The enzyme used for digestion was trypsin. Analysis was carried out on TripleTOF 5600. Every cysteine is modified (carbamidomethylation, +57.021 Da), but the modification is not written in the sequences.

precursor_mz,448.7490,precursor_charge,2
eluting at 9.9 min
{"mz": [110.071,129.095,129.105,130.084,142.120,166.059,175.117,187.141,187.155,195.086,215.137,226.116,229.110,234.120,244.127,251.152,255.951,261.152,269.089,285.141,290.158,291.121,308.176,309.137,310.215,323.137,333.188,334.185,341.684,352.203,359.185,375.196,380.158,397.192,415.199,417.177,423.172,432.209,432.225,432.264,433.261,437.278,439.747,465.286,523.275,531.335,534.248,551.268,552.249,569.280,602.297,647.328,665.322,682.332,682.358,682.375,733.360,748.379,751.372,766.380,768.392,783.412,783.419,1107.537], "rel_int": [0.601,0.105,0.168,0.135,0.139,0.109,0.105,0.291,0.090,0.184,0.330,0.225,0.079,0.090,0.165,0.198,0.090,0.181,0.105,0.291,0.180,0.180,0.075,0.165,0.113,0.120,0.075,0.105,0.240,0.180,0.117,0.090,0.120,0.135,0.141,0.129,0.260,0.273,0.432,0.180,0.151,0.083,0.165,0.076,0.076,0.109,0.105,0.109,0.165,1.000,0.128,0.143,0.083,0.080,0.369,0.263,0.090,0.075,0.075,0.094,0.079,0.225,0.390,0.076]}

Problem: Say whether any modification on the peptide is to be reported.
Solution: None.

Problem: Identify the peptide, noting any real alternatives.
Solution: ITLHGNNK
Estimated confidence: 0.99

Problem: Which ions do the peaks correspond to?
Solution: 261.152 is y2; 375.196 is y3; 432.225 is y4; 569.280 is y5; 285.141 is y5++; 682.358 is y6; 341.684 is y6++; 783.412 is y7; 215.137 is b2; 465.286 is b4; 129.105 is y1-H2O; 130.084 is y1-NH3; 244.127 is y2-NH3; 415.199 is y4-NH3; 552.249 is y5-NH3; 665.322 is y6-NH3; 766.380 is y7-NH3; 310.215 is b3-H2O; 733.360 is b7-NH3; 187.141 is a2; 437.278 is a4; 439.747 is parent-H2O++; 195.086 is HG internal; 251.152 is LH internal; 423.172 is HGNN internal; 110.071 is imm H